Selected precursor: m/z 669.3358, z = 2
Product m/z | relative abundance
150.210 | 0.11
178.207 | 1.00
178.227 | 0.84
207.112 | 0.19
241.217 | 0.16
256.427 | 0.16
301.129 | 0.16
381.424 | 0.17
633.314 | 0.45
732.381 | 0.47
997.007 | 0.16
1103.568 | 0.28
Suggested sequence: AYEK[+114.0429]VGC[+57.0215]QLR
Confidence: strong, 90%
Chemical formula: C56H92N18O18S
Error: +1.0 ppm
Explained intensity: 33%
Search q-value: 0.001
Source protein: MORC family CW-type zinc finger protein 3 (MORC3, Q14149)
Position in protein: 326-335
Organism: Homo sapiens
Precursor neutral mass: 1336.657 Da
Ion assignments: 207.112 (a2) | 633.314 (y5) | 732.381 (y6) | 1103.568 (y8)

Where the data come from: Source organism: Homo sapiens. Sample conditions: strain: HEK293T; material: cells; genotype: mysterin RZ finger mutant (H4509A) overexpression; extract: K-ε-GG ubiquitin remnant peptide enrichment. The enzyme used for digestion was trypsin. How were the spectra acquired? On Orbitrap Fusion Lumos, using HCD.